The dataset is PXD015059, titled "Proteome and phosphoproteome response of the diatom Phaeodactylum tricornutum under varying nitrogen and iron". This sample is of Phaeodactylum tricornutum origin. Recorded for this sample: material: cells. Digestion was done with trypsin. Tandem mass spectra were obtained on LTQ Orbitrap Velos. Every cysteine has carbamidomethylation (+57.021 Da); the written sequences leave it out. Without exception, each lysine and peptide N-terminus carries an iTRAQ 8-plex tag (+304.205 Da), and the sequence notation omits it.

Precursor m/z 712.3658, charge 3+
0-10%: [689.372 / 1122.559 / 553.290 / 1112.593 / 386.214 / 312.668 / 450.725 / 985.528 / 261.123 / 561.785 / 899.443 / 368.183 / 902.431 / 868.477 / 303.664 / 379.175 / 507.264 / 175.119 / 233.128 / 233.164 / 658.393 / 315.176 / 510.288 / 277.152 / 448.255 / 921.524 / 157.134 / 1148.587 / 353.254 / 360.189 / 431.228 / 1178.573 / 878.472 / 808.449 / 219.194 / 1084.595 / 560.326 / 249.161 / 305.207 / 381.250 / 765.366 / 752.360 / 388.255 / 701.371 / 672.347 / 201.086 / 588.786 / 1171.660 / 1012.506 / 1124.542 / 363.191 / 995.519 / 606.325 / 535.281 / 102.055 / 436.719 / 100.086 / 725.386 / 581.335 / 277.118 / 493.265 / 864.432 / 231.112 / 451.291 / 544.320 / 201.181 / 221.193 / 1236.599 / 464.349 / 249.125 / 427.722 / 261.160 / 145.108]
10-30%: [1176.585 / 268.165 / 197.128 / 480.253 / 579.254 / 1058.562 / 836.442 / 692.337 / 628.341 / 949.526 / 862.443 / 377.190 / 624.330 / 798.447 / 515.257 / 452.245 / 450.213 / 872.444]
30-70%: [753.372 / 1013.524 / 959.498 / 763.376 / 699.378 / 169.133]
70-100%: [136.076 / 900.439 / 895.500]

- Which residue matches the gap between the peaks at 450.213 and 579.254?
  Between the peaks lies a gap of 129.041, matching glutamate (E), for which the residue mass is 129.043.

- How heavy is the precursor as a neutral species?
  2134.076 Da, i.e. (m/z − 1.00728) × 3.

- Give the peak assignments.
  E immonium = 102.055, Y immonium = 136.076, internal PV-28 = 169.133, y1 = 175.119, internal PV = 197.128, internal AE = 201.086, internal YP-28 = 233.128, internal FI-28 = 233.164, internal EF-28 = 249.125, internal IY-28 = 249.161, internal YP = 261.123, internal FI = 261.160, internal PVA = 268.165, internal EF = 277.118, internal IY = 277.152, y3-64 = 315.176, internal YPV = 360.189, y3 = 379.175, internal PVAI = 381.250, y4-64 = 386.214, internal YPVA = 431.228, y9-64(2+) = 448.255, y4 = 450.213, b1 = 452.245, y9(2+) = 480.253, internal PVAIE = 510.288, y5-64 = 515.257, b2-18 = 535.281, b2 = 553.290, y10(2+) = 561.785, y5 = 579.254, b3-18 = 606.325, b3 = 624.330, y6-64 = 628.341, b4-64 = 689.372, y6 = 692.337, y7-64 = 699.378, b4 = 753.372, y7 = 763.376, y8-64 = 798.447, b5-64 = 836.442, y8 = 862.443, a5 = 872.444, y9-64 = 895.500, b5 = 900.439, b6-64 = 949.526, y9 = 959.498, a6 = 985.528, b6-18 = 995.519, b6 = 1013.524, y10-64 = 1058.562, b7-64 = 1112.593, y10 = 1122.559, a7 = 1148.587, b7 = 1176.585

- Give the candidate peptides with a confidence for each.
  M[Oxidation]TAEFIYPVAIEAGM[Oxidation]R [very high]

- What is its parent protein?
  Elongation factor Tu, chloroplastic (tufA, A0T0K6), residues 374 to 389.

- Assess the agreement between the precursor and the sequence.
  Expected m/z 712.3655; deviation +0.5 ppm.

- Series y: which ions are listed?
  y1, y3, y4, y5, y6, y7, y8, y9 and y10.